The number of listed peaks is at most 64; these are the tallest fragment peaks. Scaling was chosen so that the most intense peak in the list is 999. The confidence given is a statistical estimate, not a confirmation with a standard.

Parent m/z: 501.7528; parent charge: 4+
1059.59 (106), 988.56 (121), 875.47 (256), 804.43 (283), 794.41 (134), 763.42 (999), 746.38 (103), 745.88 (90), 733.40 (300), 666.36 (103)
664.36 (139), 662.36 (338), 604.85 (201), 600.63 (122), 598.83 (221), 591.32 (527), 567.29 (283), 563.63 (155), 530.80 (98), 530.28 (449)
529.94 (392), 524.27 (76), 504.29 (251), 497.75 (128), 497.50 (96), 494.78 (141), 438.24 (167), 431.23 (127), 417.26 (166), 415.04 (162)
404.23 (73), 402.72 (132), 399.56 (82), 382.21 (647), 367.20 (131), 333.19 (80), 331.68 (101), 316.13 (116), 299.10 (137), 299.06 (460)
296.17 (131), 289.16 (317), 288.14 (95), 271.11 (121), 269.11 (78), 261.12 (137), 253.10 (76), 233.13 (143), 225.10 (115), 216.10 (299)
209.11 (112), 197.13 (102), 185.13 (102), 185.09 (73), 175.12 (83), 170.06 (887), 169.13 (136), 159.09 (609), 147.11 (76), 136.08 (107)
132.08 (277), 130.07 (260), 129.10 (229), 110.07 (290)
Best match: WETPYMHALAAAASSKGGR
How sure: 99%
Modifications: none; Calculated monoisotopic mass: 2002.9683 Da; Error: +6.9 ppm; Matched intensity: 54%; Species: Homo sapiens; Observed mass: 2002.982 Da
Peak annotations: 159.09 W immonium, 591.32 y6, 530.28 y16+++ iso1, 529.94 y16+++, 662.36 y7, 289.16 y3, 733.40 y8, 110.07 H immonium, 804.43 y9, 875.47 y10, 504.29 y5, 598.83 y13++, 438.24 y10++, 417.26 y4, 563.63 y17+++, 233.13 PY-CO internal, 494.78 y11++, 664.36 y14++, 261.12 PY internal, 794.41 y16++, 402.72 y9++, 296.17 y6++, 367.20 y8++, 497.75 p-NH3++++ iso1, 988.56 y11, 316.13 b2, 209.11 HA internal, 136.08 Y immonium, 1059.59 y12, 746.38 y15++ iso1, 185.13 AL internal, 331.68 y7++, 497.50 p-NH3++++, 288.14 a2, 745.88 y15++, 175.12 y1, 399.56 y13+++, 269.11 MH internal

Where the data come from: Taxon: Homo sapiens. The peptides come from proteins digested with trypsin. Spectra were acquired by HCD fragmentation.